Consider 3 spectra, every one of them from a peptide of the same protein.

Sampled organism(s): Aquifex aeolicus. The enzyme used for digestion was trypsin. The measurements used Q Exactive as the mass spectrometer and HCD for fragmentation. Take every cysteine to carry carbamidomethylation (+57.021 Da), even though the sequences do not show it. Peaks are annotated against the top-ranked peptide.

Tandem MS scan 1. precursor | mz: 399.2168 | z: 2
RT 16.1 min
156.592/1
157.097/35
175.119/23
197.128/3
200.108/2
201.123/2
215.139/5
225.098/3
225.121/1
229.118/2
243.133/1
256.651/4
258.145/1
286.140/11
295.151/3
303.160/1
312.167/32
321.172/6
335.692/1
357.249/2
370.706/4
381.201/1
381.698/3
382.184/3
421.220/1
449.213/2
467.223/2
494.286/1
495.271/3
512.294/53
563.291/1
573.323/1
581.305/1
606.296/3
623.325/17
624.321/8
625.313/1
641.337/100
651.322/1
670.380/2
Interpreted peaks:
641.337,y5
512.294,y4
157.097,b2
175.119,y1
286.140,b3
321.172,y5++
215.139,EL-CO internal
256.651,y4++
370.706,y6++
225.098,SH internal
495.271,y4-NH3
295.151,y2-NH3
382.184,y3-NH3
229.118,VE internal
201.123,LS internal
467.223,ELSH internal
381.201,y3-H2O
494.286,y4-H2O
243.133,EL internal
258.145,a3
Candidates, best first:
  GVELSHR (probable, 95%)

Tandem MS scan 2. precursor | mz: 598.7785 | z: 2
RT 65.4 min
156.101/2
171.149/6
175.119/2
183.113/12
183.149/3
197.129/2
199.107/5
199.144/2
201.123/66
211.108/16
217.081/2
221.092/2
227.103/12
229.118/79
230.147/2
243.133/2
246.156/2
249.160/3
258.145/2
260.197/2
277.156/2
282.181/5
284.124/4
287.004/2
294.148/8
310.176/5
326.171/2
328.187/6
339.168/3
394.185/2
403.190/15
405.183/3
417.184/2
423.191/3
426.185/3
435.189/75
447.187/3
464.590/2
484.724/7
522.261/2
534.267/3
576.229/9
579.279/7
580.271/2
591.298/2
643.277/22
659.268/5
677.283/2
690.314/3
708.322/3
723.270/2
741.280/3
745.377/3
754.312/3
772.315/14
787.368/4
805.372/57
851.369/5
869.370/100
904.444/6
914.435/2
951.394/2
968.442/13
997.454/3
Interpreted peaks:
869.370,y7
229.118,b2
435.189,y7++
201.123,a2
805.372,y7-CH4SO
643.277,y5
211.108,b2-H2O
403.190,y7-CH4SO++
772.315,y6
968.442,y8
227.103,PE internal
576.229,PEGYE internal
294.148,y2
579.279,y5-CH4SO
484.724,y8++
904.444,y8-CH4SO
328.187,b3
171.149,VV-CO internal
199.107,PE-CO internal
851.369,y7-H2O
310.176,b3-H2O
284.124,PEG internal
708.322,y6-CH4SO
754.312,y6-H2O
423.191,y3
447.187,PEGY internal
426.185,y7-H2O++
405.183,y3-H2O
723.270,PEGYEM(ox) internal
197.129,VP internal
221.092,GY internal
199.144,VV internal
326.171,VPE internal
Candidates, best first:
  EVVPEGYEM(ox)K (confident, 99%)

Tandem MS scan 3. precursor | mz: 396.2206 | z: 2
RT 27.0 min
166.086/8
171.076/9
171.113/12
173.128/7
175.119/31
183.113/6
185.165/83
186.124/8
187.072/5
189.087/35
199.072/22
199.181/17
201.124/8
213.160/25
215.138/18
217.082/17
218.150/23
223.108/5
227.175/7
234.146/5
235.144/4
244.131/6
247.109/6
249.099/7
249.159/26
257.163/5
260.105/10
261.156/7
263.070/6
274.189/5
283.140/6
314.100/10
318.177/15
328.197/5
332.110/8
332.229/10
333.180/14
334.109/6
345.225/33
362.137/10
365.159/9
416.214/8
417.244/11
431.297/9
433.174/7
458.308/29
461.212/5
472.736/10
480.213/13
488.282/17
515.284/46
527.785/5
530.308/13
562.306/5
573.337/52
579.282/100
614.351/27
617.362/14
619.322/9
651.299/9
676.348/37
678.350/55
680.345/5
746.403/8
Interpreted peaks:
579.282,y5
185.165,a2
678.350,y6
515.284,y5-CH4SO
614.351,y6-CH4SO
213.160,b2
218.150,y2
333.180,y3
480.213,y4
362.137,VM(ox)D internal
201.124,y2-NH3
416.214,y4-CH4SO
433.174,VM(ox)DA internal
334.109,M(ox)DA internal
Candidates, best first:
  IVVM(ox)DAK (confident, 99%)
Another precursor seems to contribute: IGMAVGNK/2 at m/z 395.22, with b2 171.113, y2 261.156, y3 318.177, y4 417.244, y5 488.282, y6 619.322, y7 676.348

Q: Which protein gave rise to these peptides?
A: Small ribosomal subunit protein bS16 (rpsP, O66523).

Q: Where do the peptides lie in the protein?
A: IVVMDAK (20-26), GVELSHR (62-68), EVVPEGYEMK (81-90).

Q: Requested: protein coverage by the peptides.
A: The peptides cover 24 of the 112 residues, i.e. 21%.